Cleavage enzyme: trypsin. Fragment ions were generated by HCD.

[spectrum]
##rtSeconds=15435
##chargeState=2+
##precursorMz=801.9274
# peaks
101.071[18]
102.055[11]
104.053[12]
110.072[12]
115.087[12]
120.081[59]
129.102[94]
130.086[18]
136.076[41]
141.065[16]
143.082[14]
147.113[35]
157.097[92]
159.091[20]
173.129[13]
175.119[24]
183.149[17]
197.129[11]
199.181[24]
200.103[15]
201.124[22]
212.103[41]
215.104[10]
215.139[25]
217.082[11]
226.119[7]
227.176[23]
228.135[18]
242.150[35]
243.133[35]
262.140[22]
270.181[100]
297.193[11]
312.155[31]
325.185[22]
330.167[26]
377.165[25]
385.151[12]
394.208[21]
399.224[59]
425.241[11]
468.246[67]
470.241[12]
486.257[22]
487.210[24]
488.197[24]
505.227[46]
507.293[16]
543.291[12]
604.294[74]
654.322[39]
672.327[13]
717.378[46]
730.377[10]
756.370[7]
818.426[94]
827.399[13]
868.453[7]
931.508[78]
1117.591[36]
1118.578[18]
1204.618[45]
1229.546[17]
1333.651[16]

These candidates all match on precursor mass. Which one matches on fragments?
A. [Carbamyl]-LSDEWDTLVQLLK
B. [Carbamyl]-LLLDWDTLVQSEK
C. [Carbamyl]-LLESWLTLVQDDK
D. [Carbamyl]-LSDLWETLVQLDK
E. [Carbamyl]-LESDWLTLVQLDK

(C)

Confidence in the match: near certain
Fragment annotation:
mz,ion
101.071,immonium Q
102.055,immonium E
129.102,a1
130.086,y1-NH3
147.113,y1
157.097,b1
159.091,immonium W
197.129,internal-LT-H2O
215.139,internal-LT
217.082,internal-ES
228.135,internal-VQ
243.133,internal-LE
262.140,y2
270.181,b2
312.155,internal-LES-H2O
330.167,internal-LES
377.165,y3
399.224,b3
468.246,b4-H2O
486.257,b4
487.210,y4-H2O
488.197,y4-NH3
505.227,y4
604.294,y5
654.322,b5-H2O
672.327,b5
717.378,y6
818.426,y7
868.453,b7-H2O
931.508,y8
1117.591,y9
1204.618,y10
1333.651,y11